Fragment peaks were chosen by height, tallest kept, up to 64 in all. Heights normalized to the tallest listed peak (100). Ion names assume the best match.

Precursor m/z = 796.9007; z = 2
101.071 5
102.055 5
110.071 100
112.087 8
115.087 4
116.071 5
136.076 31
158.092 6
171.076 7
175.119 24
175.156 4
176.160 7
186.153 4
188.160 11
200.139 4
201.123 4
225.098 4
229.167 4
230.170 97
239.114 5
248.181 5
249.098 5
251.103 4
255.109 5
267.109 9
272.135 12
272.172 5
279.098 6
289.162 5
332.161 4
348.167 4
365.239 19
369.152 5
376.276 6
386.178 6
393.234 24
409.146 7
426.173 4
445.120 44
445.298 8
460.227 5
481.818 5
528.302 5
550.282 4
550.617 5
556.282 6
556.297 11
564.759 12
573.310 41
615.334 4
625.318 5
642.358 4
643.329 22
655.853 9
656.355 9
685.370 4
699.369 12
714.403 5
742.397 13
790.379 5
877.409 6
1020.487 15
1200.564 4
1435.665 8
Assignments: y1 +R at 175.119, y2 +N at 289.162, y4 +GN at 460.227, y5 +L at 573.310, y10 at 1200.564, b1 +(tmt)-Y at 393.234, b2 +Y at 556.297, b3 +S at 643.329, b4 +V at 742.397, b6 +YD at 1020.487, y1-NH3 at 158.092, y2-NH3 at 272.135, y3-NH3 at 386.178, y5-NH3 at 556.282, b3-H2O at 625.318, a1 at 365.239, a2 at 528.302, a3 at 615.334, a4 at 714.403, imm(R-NH3) at 112.087, imm(Y) at 136.076, intact tag at 230.170
First choice: (tmt)-YYSVYDLGNNR
Assignment confidence: 99%
Lower-ranked matches: n/a
PTMs: a TMT 6/10/11-plex tag on the N-terminus
Calculated monoisotopic mass: 1591.7834 Da
Organism: Homo sapiens
Measured neutral mass: 1591.787 Da
Peptide ends: one end was not made by the enzyme
Order taken from the database: Y5-D6, G8-N9

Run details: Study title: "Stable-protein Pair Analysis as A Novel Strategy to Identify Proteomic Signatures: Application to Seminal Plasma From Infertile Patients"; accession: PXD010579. Taxon: Homo sapiens. The proteins underwent trypsin digestion. Instrument = LTQ Orbitrap Velos; fragmentation = HCD.